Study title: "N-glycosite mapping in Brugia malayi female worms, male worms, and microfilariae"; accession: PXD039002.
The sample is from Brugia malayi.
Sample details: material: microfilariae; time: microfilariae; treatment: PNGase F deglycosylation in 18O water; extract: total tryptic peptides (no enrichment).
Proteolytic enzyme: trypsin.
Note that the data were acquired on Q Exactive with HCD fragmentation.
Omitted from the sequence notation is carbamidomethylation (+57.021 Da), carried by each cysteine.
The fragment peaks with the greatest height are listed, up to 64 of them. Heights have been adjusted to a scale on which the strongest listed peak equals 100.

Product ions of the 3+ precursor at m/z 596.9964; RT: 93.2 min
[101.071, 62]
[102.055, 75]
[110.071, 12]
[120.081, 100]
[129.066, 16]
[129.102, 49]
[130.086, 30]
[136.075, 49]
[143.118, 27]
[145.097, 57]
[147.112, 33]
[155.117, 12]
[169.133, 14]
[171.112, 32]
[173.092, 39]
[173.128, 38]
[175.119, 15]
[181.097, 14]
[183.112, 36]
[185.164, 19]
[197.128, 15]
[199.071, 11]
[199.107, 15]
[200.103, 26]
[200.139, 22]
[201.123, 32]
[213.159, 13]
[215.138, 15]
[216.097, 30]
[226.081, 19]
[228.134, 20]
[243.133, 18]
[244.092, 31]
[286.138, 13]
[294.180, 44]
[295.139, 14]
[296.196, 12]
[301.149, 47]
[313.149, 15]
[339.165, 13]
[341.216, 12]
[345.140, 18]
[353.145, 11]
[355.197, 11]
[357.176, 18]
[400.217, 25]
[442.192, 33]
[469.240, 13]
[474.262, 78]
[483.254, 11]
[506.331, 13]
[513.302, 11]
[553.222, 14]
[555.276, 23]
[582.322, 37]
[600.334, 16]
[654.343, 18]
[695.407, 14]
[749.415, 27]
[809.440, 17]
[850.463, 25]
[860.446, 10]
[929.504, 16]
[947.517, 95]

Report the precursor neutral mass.
It is 1787.967 Da, since (m/z − 1.00728) × 3 gives that value.

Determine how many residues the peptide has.
16 residues.

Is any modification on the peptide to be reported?
No modification to report.

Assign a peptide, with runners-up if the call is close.
TAQVLSIEPTNELVFK
Match probability: 0.99
Could also be: none

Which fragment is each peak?
y1+ = 147.112, y2+ = 294.180, y3++ = 197.128, y4+ = 506.331, y6+ = 749.415, y7+ = 850.463, y8+ = 947.517, y8++ = 474.262, b2+ = 173.092, b3+ = 301.149, b4+ = 400.217, b5+ = 513.302, b6+ = 600.334, y1-H2O+ = 129.102, y1-NH3+ = 130.086, y8-H2O+ = 929.504, b6-H2O+ = 582.322, b7-H2O+ = 695.407, a2+ = 145.097, PT-CO internal = 171.112, LS-CO internal = 173.128, PT-H2O internal = 181.097, LS-H2O internal = 183.112, VL-CO internal = 185.164, PT internal = 199.107, AQ internal = 200.103, QV-CO internal = 200.139, LS internal = 201.123, VL internal = 213.159, IE-CO internal = 215.138, TN internal = 216.097, NE-H2O internal = 226.081, QV internal = 228.134, IE internal = 243.133, NE internal = 244.092, PTN-H2O internal = 295.139, PTN internal = 313.149, NEL-H2O internal = 339.165, QVL internal = 341.216, TNE internal = 345.140, NEL internal = 357.176, EPTN internal = 442.192, PTNEL internal = 555.276, PTNELV internal = 654.343, Imm-Q = 101.071, Imm-E = 102.055, Imm-F = 120.081